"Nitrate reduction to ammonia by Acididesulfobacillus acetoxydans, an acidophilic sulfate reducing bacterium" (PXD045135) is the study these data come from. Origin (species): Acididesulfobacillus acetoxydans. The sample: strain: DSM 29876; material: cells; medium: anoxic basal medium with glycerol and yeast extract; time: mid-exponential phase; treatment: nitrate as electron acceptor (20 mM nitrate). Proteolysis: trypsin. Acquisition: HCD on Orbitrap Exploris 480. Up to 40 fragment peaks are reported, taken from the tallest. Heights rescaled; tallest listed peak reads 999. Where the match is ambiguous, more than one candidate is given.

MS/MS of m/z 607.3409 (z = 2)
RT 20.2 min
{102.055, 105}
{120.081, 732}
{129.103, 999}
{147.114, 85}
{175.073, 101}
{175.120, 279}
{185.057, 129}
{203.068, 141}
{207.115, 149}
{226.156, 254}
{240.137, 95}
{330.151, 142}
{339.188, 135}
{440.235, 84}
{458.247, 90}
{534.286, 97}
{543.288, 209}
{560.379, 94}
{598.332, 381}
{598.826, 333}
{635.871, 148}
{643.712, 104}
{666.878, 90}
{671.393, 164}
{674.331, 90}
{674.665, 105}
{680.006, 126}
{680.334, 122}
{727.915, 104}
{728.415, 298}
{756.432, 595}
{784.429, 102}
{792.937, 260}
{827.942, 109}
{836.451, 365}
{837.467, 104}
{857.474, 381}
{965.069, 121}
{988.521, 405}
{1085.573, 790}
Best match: KPMTPEELLR
Reliability: almost certain
Also possible: -
PTMs: none
Chemical formula: C53H92N14O16S
Precursor error: +11.2 ppm
Matched intensity: 46%
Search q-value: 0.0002
Source protein: Tyrosine--tRNA ligase (tyrS, A0A8S0XV30)
Ions assigned: 175.120 y1 | 756.432 y6 | 857.474 y7 | 988.521 y8 | 1085.573 y9 | 543.288 y9 2+ | 226.156 b2 | 458.247 b4 | 534.286 y9-H2O 2+ | 339.188 b3-H2O | 440.235 b4-H2O | 598.332 precursor-H2O 2+ | 598.826 precursor-NH3 2+ | 330.151 int PMT | 102.055 imm. E